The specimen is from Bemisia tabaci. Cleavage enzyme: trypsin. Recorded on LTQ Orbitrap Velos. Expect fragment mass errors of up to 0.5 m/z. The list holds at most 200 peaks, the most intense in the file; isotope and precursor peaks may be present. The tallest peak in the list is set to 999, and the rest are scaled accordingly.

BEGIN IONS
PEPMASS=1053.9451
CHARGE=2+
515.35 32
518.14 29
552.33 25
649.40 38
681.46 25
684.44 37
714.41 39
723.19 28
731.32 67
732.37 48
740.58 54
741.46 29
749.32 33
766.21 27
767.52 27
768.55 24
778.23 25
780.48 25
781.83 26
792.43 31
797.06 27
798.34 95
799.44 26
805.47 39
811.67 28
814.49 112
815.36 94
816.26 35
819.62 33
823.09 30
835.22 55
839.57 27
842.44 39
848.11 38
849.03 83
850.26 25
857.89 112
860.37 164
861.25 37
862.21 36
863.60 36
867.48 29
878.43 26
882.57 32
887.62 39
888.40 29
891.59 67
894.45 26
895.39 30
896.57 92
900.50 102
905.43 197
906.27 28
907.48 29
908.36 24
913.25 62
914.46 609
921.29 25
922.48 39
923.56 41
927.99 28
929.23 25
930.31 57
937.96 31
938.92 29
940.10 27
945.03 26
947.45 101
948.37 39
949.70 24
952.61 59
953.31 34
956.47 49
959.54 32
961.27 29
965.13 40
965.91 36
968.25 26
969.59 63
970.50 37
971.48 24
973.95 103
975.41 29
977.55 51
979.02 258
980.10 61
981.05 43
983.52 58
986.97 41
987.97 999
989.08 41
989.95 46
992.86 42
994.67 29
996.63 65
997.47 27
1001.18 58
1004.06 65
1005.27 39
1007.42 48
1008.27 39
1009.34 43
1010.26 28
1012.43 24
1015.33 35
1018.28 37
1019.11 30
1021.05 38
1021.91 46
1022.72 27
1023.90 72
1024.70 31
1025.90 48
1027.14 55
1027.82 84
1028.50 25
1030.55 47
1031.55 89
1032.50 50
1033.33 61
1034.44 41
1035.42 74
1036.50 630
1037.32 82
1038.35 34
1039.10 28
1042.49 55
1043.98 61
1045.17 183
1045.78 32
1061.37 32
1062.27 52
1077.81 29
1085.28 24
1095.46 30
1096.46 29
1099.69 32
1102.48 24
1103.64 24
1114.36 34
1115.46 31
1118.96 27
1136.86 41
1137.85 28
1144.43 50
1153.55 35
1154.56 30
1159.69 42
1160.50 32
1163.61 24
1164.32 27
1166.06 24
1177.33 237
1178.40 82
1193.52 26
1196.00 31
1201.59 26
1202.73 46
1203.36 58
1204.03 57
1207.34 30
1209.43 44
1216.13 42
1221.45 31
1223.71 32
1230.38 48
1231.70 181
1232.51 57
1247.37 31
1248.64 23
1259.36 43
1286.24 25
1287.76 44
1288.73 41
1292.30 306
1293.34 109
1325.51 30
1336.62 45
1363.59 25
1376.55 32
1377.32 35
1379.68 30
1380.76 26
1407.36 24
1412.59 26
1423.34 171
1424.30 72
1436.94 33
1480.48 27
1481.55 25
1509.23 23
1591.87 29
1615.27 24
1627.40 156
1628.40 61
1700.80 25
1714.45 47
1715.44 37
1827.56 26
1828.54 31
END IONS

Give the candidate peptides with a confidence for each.
KKEESEESDDDMGFSLFN (very strong)

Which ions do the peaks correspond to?
b17 2+ at 987.97; b16 2+ at 914.46; b11 at 1292.30; b10 at 1177.33; b12 at 1423.34; b7 at 860.37; b14 at 1627.40; b14 2+ at 814.49; b15 2+ at 857.89; b11 13C at 1293.34; b8 at 947.45; b10 13C at 1178.40; b12 13C at 1424.30; b14 13C at 1628.40; b9 at 1062.27; b15 at 1714.45; b8 13C at 948.37; b15 13C at 1715.44; b7 13C at 861.25; b16 13C at 1828.54; y11 at 1247.37; b13 at 1480.48; b16 at 1827.56; b13 13C at 1481.55